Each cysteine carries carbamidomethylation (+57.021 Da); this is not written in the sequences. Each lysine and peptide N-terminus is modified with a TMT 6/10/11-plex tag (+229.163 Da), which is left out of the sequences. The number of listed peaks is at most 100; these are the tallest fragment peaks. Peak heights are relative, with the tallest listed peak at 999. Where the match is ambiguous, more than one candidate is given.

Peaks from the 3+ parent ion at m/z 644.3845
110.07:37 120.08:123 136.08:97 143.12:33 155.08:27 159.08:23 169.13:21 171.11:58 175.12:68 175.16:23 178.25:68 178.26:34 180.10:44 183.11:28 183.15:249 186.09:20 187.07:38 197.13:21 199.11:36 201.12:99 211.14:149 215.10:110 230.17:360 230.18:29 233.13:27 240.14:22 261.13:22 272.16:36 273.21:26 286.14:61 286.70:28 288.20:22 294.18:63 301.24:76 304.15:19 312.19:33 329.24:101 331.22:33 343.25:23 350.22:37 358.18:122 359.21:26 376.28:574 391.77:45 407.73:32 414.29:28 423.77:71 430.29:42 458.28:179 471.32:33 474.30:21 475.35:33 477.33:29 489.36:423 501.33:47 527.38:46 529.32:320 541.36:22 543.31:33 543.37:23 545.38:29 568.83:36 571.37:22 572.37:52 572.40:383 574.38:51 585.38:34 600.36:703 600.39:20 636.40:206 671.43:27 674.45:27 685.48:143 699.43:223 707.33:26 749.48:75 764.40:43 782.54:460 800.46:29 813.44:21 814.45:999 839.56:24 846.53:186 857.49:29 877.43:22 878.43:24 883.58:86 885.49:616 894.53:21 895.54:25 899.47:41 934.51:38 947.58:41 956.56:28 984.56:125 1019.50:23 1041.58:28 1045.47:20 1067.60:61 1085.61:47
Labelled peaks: y1 at 376.28 | y2 at 489.36 | y3 at 636.40 | y4 at 749.48 | y5 at 846.53 | y5++ at 423.77 | y6 at 947.58 | y6++ at 474.30 | b1 at 329.24 | b2 at 458.28 | b3 at 529.32 | b4 at 600.36 | b5 at 699.43 | b6 at 814.45 | b7 at 885.49 | b8 at 984.56 | b9 at 1085.61 | y3-CH4SO at 572.40 | y4-CH4SO at 685.48 | y5-CH4SO at 782.54 | y5-CH4SO++ at 391.77 | y6-CH4SO at 883.58 | b9-H2O at 1067.60 | a1 at 301.24 | a2 at 430.29 | a3 at 501.33 | a4 at 572.37 | a5 at 671.43 | a7 at 857.49 | a8 at 956.56 | int AV-CO at 143.12 | int DA-CO at 159.08 | int AV at 171.11 | int VT-H2O at 183.11 | int PL-CO at 183.15 | int DA at 187.07 | int TP at 199.11 | int VT at 201.12 | int PL at 211.14 | int VD at 215.10 | int LM[Oxidation]-CO at 233.13 | int LM[Oxidation] at 261.13 | int AVT at 272.16 | int AVD at 286.14 | int TPL-H2O at 294.18 | int TPL at 312.19 | int PLM[Oxidation] at 358.18 | whole tag at 230.17
Proposed peptides:
* VEAAVDAVTPLM[Oxidation]IK	high
Elemental formula: C81[13C]8H153N17[15N]2O25S
Theoretical neutral mass: 1930.1215 Da
Precursor mass error: +5.3 ppm
Matched intensity: 82%
Backbone bonds with an ion: 13 of 13
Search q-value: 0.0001
Protein: Uroporphyrinogen decarboxylase (URO-D) domain-containing protein (Dhaf_3885, B8FSB3)
Protein positions: 208-221
Neutral mass: 1930.132 Da
Order taken from the database: none

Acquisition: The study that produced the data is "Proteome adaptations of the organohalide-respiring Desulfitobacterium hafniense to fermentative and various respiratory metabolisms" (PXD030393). The sample comes from Desulfitobacterium hafniense DCB-2. Sample conditions: strain: DCB-2; material: cells; extract: OFF-Gel peptide fraction; fraction: 01. Digestion enzyme: trypsin. Instrument: Orbitrap Fusion Lumos; fragmentation: HCD.